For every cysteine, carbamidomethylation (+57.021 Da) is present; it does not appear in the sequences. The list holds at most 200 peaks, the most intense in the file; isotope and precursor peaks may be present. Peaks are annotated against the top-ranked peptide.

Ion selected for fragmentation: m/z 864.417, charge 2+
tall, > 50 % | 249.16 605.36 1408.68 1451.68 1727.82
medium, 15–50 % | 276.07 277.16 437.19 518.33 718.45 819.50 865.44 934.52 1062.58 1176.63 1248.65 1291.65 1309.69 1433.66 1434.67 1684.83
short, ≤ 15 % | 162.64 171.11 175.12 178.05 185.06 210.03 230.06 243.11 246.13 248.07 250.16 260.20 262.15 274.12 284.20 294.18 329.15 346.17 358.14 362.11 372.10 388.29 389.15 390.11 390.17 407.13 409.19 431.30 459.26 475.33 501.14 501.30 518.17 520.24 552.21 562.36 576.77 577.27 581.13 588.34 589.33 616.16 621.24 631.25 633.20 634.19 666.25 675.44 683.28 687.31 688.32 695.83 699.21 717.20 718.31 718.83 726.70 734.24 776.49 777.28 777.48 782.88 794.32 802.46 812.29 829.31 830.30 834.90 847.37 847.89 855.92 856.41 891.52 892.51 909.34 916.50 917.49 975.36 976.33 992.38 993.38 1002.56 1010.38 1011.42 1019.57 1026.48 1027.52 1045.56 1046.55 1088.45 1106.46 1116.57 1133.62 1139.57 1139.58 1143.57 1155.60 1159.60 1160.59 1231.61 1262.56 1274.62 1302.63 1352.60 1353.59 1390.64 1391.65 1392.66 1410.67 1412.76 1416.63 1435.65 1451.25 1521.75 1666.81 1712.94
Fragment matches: y2 (260.20), y3 (431.30), y4 (518.33), y5 (605.36), y6 (718.45), y7 (819.50), y8 (934.52), y9 (1062.58), y10 (1176.63), y11 (1291.65), y12 (1451.68), y13++ (782.88), b2 (277.16), b3 (437.19), b4 (552.21), b5 (666.25), b6 (794.32), b7 (909.34), y4-NH3 (501.30), y5-NH3 (588.34), y7-NH3 (802.46), y9-NH3 (1045.56), y10-NH3 (1159.60), y11-NH3 (1274.62), b6-NH3 (777.28), b8-H2O (992.38), a2 (249.16), a3 (409.19), internal NQ (243.11), internal IC-CO (246.13), internal IC (274.12), internal CD (276.07), internal SSK(carb) (346.17), internal DNQ (358.14), internal ICD (389.15), internal CDN (390.11), internal ISSK(carb) (459.26), internal CDNQ (518.17), a2 iso1 (250.16)
First choice: YICDNQDTISSK(carb)LK
Posterior probability: 90%
Competing matches: none
Calculated mass: 1726.8196 Da
Bonds covered: 12 of 13
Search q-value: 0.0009
Source protein: Albumin (ALB, P02769)
Order not shown by the fragments: L13-K14

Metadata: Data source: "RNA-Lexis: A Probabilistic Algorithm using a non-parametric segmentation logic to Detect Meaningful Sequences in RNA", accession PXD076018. Taxonomy: Homo sapiens. The proteins had been digested by trypsin. Spectrometer: Orbitrap Exploris 480. Where isotope peaks gave a fragment's charge, it was converted to its singly charged m/z.